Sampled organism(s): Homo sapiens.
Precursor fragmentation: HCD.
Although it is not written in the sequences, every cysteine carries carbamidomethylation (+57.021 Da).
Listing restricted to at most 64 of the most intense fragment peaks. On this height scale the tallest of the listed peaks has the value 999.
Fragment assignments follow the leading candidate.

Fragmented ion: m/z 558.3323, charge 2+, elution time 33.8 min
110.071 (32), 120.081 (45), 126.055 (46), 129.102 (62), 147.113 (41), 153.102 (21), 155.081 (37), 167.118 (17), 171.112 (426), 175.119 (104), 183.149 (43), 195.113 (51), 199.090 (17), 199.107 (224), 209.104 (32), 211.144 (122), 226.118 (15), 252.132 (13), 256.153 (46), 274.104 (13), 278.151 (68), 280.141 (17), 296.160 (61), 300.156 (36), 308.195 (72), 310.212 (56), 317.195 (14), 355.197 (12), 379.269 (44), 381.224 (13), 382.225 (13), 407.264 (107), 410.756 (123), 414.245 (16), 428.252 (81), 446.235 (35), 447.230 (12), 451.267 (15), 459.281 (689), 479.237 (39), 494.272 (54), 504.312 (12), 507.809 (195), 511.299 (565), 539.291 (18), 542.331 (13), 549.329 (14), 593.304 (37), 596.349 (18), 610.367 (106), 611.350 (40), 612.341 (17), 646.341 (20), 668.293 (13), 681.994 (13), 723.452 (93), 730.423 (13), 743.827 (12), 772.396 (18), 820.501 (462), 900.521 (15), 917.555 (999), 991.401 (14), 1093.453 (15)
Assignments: 175.119: y(1); 317.195: y(3); 414.245: y(4); 511.299: y(5); 256.153: y(5)++; 610.367: y(6); 723.452: y(7); 820.501: y(8); 410.756: y(8)++; 917.555: y(9); 459.281: y(9)++; 507.809: y(10)++; 199.107: b(2); 296.160: b(3); 494.272: y(5)-NH3; 900.521: y(9)-NH3; 278.151: b(3)-H2O; 171.112: a(2); 549.329: p-H2O++; 167.118: int. PP-CO; 183.149: int. PL-CO; 195.113: int. PP; 211.144: int. PL; 308.195: int. PPL; 310.212: int. PLV; 407.264: int. PPLV
Plausible peptides:
* TPPPLVPPAAR - 0.99
Monoisotopic mass: 1114.6499 Da | Precursor mass error: +0.2 ppm | Bond coverage: 9 of 10 | Organism: Homo sapiens | Observed mass: 1114.650 Da | Order not shown by the fragments: none